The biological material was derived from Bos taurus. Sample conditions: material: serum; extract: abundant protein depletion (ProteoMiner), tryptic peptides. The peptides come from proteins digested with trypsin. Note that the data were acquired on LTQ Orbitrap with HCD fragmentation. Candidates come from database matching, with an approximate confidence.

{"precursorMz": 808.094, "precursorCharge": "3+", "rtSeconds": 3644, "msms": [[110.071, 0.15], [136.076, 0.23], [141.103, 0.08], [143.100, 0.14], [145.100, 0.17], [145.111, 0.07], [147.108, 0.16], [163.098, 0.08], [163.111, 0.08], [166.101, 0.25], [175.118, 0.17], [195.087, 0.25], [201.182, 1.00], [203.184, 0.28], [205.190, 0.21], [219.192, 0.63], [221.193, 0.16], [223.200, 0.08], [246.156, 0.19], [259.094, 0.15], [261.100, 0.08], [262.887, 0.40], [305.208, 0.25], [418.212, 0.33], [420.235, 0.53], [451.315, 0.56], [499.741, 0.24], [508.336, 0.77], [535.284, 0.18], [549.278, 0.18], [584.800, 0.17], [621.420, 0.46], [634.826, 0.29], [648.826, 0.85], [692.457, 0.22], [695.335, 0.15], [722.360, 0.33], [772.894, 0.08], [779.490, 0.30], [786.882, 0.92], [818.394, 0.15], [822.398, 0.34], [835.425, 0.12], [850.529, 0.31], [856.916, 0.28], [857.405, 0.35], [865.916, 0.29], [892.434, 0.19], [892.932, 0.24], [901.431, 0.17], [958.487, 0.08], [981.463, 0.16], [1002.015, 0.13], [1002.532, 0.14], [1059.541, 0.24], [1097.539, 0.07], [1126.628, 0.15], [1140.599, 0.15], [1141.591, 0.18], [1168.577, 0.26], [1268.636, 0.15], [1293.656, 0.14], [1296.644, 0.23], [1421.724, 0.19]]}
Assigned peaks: y1 = 451.315 | y2 = 508.336 | y3 = 621.420 | y4 = 692.457 | y5 = 779.490 | y6 = 850.529 | y8 = 1126.628 | y16^2 = 1002.015 | b1 = 420.235 | b5 = 835.425 | b5^2 = 418.212 | b6^2 = 499.741 | b7 = 1097.539 | b7^2 = 549.278 | b8 = 1168.577 | b8^2 = 584.800 | b9 = 1296.644 | b9^2 = 648.826 | b10^2 = 722.360 | b11^2 = 786.882 | b12^2 = 822.398 | b13^2 = 865.916 | b14^2 = 901.431 | y2-NH3^2 = 246.156 | b5-NH3 = 818.394 | b6-NH3 = 981.463 | b13-H2O^2 = 856.916 | b13-NH3^2 = 857.405 | b14-H2O^2 = 892.434 | b14-NH3^2 = 892.932 | immonium Y = 136.076 | cleaved tag = 305.208
Matches:
  (+304.21)-DSGRDYVAQFEASALGK(+304.21), high, 99%
Mods: an iTRAQ 8-plex tag on the N-terminus and an iTRAQ 8-plex tag on K17
Calculated mass: 2421.2750 Da
Cleavages seen: 13 of 16
Protein's organism: Bos taurus
Measured neutral mass: 2421.260 Da
Order not shown by the fragments: S2-D5